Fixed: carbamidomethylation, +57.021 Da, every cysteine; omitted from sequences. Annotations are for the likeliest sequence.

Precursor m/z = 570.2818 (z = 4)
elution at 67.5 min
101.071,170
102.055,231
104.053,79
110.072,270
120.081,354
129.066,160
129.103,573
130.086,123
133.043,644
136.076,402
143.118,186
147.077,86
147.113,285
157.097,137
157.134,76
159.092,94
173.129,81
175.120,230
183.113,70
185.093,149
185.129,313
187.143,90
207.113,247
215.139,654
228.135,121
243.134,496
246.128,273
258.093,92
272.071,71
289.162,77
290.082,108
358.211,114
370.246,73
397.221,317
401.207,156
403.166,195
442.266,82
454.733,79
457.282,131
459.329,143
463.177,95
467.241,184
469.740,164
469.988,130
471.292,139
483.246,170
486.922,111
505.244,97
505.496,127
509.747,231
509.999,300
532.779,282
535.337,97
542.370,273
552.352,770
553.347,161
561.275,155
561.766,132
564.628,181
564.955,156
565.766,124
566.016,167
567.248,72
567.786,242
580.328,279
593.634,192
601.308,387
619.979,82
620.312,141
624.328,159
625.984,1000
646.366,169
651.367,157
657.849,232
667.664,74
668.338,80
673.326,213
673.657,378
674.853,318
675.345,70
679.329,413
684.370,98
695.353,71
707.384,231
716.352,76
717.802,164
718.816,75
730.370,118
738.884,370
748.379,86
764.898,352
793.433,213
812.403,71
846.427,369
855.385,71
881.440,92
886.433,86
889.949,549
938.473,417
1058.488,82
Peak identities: 175.12 -> y1 +R, 793.43 -> y6, 397.22 -> y6²⁺, 454.73 -> y7²⁺ +N[Deamidated], 483.25 -> y8²⁺ +G, 532.78 -> y9²⁺ +V, 601.31 -> y10²⁺ +H, 401.21 -> y10³⁺, 657.85 -> y11²⁺ +I, 707.38 -> y12²⁺ +V, 764.90 -> y13²⁺ +D, 846.43 -> y14²⁺ +Y, 564.63 -> y14³⁺, 889.95 -> y15²⁺ +S, 593.63 -> y15³⁺, 938.47 -> y16²⁺ +P, 625.98 -> y16³⁺, 469.74 -> y16⁴⁺, 679.33 -> y17³⁺ +C, 509.75 -> y17⁴⁺, 243.13 -> b2 +IE, 403.17 -> b3 +C, 881.44 -> y15-NH3²⁺, 215.14 -> a2, 102.06 -> imm E, 110.07 -> imm H, 133.04 -> imm C(cam), 136.08 -> imm Y, 469.99 -> y16⁴⁺ 13C, 510.00 -> y17⁴⁺ 13C
Candidate peptides:
1. IECPSYDVIHVGN[Deamidated]GYEIRR (very strong, 99%)
Chemical formula: C99H152N28O32S
Calculated monoisotopic mass: 2277.0848 Da
Precursor error: +5.8 ppm
Bond coverage: 13 of 18
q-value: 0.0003
Precursor neutral mass: 2277.098 Da

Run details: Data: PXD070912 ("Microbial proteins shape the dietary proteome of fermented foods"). Sample details: material: tempeh; extract: SDS lysate, S-Trap tryptic peptides. The protein sample was treated with trypsin for digestion. The fragmentation method was HCD, and the measurements were made on Orbitrap Exploris 480.